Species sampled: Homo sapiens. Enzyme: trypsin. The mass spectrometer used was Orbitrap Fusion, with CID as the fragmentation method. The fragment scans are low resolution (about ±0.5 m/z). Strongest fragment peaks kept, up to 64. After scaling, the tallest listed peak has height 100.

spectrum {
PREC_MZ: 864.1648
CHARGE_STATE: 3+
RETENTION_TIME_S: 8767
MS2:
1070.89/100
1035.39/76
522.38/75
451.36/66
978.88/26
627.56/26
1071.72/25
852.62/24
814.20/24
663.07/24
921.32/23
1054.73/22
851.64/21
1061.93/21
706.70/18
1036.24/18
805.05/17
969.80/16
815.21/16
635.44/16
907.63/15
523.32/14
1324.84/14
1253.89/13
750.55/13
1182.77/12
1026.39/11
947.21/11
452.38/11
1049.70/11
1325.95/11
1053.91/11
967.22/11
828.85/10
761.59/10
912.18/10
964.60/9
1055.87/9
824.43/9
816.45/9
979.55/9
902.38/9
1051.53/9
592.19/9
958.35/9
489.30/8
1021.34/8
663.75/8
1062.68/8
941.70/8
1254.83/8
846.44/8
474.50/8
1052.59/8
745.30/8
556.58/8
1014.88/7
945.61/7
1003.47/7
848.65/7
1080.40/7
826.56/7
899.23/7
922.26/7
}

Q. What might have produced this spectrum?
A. (tmtpro)-AIGTFLFGAAASQSLTDIAK(tmtpro) (prob. 99%)

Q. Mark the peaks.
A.
- 451.36: y1
- 522.38: y2
- 635.44: y3
- 750.55: y4
- 851.64: y5
- 964.60: y6
- 899.23: y15++
- 489.30: b2
- 907.63: b6
- 1054.73: b7
- 556.58: b8++
- 1182.77: b9
- 1253.89: b10
- 627.56: b10++
- 1324.84: b11
- 663.07: b11++
- 706.70: b12++
- 814.20: b14++
- 921.32: b16++
- 978.88: b17++
- 1035.39: b18++
- 1070.89: b19++
- 761.59: b13-H2O++
- 805.05: b14-H2O++
- 912.18: b16-H2O++
- 969.80: b17-H2O++
- 1051.53: y18++ or y7
- 452.38: y1 M+1
- 523.32: y2 M+1
- 1055.87: b7 M+1
- 1254.83: b10 M+1
- 1325.95: b11 M+1

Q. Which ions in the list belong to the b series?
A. b2, b6, b7, b8, b9, b10, b11, b12, b14, b16, b17, b18 and b19.

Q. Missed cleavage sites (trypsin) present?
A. No missed sites.